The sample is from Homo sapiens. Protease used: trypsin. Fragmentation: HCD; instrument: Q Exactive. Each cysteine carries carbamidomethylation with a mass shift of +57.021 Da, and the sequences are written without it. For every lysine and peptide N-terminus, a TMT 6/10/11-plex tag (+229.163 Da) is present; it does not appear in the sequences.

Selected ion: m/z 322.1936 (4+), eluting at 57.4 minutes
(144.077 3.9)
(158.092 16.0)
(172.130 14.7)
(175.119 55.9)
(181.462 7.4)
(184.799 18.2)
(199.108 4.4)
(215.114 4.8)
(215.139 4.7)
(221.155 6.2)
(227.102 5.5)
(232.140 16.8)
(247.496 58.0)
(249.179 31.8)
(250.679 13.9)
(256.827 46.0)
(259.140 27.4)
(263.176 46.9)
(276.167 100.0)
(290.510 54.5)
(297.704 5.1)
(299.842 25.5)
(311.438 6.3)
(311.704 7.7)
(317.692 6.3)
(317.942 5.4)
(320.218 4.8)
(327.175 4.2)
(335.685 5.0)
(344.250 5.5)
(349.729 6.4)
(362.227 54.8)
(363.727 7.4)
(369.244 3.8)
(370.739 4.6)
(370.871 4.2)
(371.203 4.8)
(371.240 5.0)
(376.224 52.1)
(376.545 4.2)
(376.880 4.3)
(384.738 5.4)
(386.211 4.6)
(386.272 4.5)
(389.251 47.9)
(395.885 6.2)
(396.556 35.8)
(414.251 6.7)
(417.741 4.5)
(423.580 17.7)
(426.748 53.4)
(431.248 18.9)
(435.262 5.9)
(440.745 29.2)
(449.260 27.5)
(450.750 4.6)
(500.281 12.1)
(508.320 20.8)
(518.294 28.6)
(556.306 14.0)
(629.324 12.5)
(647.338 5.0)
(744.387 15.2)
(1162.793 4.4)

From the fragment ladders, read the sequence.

Precursor (4+) at m/z 322.1936: neutral mass 1284.745 Da.

y-ion ladder, read starting at the C-terminus, from H2O plus a proton (19.018):
y1 175.119: +156.101 = R
y2 276.167: +101.048 = T
y3 389.251: +113.084 = L/I
y4 518.294: +129.043 = E
y5 647.338: +129.044 = E
y6 744.387: +97.049 = P
Difference between MH+ and the last y ion: 541.37 = perhaps R + R, after taking off the terminal +229.16

Putting the steps together: {541.37}PEELTR. This is not a full sequence. Any L could be I.

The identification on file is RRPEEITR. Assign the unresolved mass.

541.37 = (+229.16)-RR (calculated 541.365)
Peptide mass: 1284.747 Da (calculated).

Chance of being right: 0.99
Peak labels:
y2 276.167
y1 175.119
b4-17^2+ 376.224
y3 389.251
b2-17^2+ 263.176
b4^3+ 256.827
b5-17^2+ 440.745
y4 518.294
b5^2+ 449.260
y2-17 259.140
b5^3+ 299.842
y1-17 158.092
y6 744.387
y5-18 629.324
y4-18 500.281
b3-17^2+ 311.704
b2^3+ 181.462
precursor-18^4+ 317.692
internal PE 227.102
precursor-17^4+ 317.942
b4^2+ 384.738
y3-18 371.240
y5 647.338
b3^2+ 320.218
internal IT 215.139
y7^2+ 450.750
b1 386.272
internal PE-28 199.108